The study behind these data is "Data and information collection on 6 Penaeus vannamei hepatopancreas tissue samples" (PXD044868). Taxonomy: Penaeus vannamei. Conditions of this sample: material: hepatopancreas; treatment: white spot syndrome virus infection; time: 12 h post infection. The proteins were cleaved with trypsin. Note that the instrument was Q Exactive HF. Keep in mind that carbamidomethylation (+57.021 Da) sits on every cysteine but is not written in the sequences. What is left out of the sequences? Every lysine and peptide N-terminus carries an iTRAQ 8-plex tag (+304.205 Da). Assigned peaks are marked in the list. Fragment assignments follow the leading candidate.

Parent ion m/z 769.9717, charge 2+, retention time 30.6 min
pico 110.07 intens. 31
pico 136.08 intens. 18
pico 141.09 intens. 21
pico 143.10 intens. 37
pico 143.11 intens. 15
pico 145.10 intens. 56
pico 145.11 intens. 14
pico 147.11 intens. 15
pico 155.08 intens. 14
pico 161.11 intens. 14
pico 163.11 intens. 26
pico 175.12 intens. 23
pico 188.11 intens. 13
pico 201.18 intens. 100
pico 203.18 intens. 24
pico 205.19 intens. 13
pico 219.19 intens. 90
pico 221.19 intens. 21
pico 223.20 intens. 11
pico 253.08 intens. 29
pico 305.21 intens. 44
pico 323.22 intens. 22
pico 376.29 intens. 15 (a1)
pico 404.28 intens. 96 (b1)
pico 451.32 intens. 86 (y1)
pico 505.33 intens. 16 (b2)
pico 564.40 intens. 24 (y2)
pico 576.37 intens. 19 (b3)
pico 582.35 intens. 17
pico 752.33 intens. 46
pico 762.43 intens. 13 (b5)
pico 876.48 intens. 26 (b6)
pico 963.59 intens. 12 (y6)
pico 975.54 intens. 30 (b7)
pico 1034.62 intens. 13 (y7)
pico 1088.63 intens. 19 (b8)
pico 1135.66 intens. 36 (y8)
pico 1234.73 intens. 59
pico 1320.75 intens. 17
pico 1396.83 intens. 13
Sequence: VTAGENVIK
Assignment confidence: 99%
Lower-ranked matches: none found
Formula: C54[13C]14H119N17[15N]2O20 | Theoretical neutral mass: 1537.9289 Da | Precursor error: -0.0 ppm | Explained intensity: 33% | Backbone bonds with an ion: 7 of 8 | Protein: cAMP-dependent protein kinase type II regulatory subunit (C7M84_015399, A0A3R7Q288) | Location: 98-106 | Organism: Penaeus vannamei | Residues whose order the peaks leave open: G4-E5